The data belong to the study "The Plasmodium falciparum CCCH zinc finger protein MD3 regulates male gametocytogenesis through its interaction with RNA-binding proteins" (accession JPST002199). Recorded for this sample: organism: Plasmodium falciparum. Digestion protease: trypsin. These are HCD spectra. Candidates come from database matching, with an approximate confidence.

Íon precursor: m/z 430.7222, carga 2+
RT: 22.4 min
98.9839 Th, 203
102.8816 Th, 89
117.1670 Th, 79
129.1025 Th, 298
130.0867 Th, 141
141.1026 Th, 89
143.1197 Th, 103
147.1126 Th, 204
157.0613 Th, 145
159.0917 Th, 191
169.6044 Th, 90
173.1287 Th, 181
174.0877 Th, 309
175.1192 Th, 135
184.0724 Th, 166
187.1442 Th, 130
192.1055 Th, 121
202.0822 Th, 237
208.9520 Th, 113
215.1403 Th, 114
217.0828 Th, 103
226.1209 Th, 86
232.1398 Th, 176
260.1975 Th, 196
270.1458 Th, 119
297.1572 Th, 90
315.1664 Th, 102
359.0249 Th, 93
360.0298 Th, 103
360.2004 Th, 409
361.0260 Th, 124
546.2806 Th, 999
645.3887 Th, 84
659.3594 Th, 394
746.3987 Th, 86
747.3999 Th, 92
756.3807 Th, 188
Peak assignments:
175.12 y1 +R
232.14 y2 +G
360.20 y3 +Q
546.28 y4 +W
659.36 y5 +L
746.40 y6 +S
202.08 b2 +NS
315.17 b3 +L
184.07 b2-H2O
297.16 b3-H2O
174.09 a2
159.09 immonium W
Putative peptide: NSLWQGR
Estimated confidence: very strong, 99%
Molecular formula: C37H57N13O11; Intensity explained: 50%; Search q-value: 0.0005